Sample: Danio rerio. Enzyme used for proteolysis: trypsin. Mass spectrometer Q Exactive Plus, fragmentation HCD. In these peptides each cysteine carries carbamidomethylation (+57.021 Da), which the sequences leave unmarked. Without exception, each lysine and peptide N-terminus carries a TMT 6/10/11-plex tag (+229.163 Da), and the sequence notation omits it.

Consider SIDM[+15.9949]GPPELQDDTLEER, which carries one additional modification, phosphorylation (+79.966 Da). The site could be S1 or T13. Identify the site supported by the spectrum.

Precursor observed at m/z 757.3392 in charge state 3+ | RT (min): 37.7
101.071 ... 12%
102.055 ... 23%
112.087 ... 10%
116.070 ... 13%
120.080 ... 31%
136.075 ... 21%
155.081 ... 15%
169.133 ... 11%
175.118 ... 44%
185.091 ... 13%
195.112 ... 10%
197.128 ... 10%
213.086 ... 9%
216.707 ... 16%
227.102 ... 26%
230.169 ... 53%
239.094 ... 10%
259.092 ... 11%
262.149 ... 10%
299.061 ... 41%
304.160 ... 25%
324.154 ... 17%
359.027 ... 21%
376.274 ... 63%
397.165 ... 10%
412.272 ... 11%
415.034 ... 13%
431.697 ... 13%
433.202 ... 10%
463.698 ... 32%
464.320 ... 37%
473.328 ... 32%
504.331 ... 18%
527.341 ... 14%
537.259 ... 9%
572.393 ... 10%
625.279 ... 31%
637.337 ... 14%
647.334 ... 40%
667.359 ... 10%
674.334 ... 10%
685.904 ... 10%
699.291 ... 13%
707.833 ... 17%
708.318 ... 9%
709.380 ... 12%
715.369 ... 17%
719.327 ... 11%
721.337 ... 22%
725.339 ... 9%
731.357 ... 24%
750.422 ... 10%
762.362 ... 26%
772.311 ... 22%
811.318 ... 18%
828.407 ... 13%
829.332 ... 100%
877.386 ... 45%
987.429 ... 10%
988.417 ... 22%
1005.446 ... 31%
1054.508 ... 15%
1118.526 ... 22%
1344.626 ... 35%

Result: site S1, S[+79.9663]IDM[+15.9949]GPPELQDDTLEER. The observation of y5 at 647.334, b5 at 829.332 and y7 at 877.386 is consistent with S1 and inconsistent with T13.

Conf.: 99%
Annotated peaks: 101.071 -> Imm-Q; 102.055 -> Imm-E; 112.087 -> Imm-R-NH3; 155.081 -> int. GP; 175.118 -> y1; 195.112 -> int. PP; 227.102 -> int. PE; 230.169 -> cleaved tag; 259.092 -> int. EE; 304.160 -> y2; 324.154 -> int. PPE; 397.165 -> b1; 412.272 -> b2-H3PO4; 433.202 -> y3; 625.279 -> b3; 647.334 -> y5; 674.334 -> b4-H3PO4; 708.318 -> b4-CH4SO; 721.337 -> y12²⁺; 731.357 -> b5-H3PO4; 762.362 -> y6; 772.311 -> b4; 811.318 -> b5-H2O; 828.407 -> b6-H3PO4; 829.332 -> b5; 877.386 -> y7; 987.429 -> y8-H2O; 988.417 -> y8-NH3; 1005.446 -> y8; 1054.508 -> b8-H3PO4; 1118.526 -> y9; 1344.626 -> y11